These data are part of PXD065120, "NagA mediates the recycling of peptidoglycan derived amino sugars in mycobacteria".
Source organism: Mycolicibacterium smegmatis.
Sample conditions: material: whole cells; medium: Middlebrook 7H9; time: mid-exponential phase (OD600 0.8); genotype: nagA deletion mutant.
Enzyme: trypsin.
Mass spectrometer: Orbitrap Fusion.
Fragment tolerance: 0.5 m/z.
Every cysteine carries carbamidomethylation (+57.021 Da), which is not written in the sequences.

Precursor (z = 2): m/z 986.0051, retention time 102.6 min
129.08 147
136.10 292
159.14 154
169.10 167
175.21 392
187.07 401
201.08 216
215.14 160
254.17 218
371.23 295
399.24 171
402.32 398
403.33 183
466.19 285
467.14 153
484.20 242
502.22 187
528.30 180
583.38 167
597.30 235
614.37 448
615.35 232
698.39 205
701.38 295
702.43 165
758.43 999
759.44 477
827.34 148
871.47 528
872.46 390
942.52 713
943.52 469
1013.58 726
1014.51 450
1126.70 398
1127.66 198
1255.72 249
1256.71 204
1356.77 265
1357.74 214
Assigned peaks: 175.21 is y1, 402.32 is y3, 614.37 is y5, 701.38 is y6, 758.43 is y7, 871.47 is y8, 942.52 is y9, 1013.58 is y10, 1126.70 is y11, 1255.72 is y12, 1356.77 is y13, 187.07 is b2, 502.22 is b5, 615.35 is b6, 1357.74 is b14, 169.10 is b2-H2O, 484.20 is b5-H2O, 597.30 is b6-H2O, 698.39 is b7-H2O, 827.34 is b8-H2O, 159.14 is a2, 702.43 is y6+i, 759.44 is y7+i, 943.52 is y9+i, 1014.51 is y10+i, 1127.66 is y11+i, 1256.71 is y12+i
Rank 1: EGISDLTELAALGSPDQVR (confidence 99%)
Modified residues: none
Elemental formula: C83H139N23O32
Explained intensity: 77%
Measured neutral mass: 1969.996 Da
Residues the ladder does not order: E1-G2, I3-D5, P15-D16, Q17-V18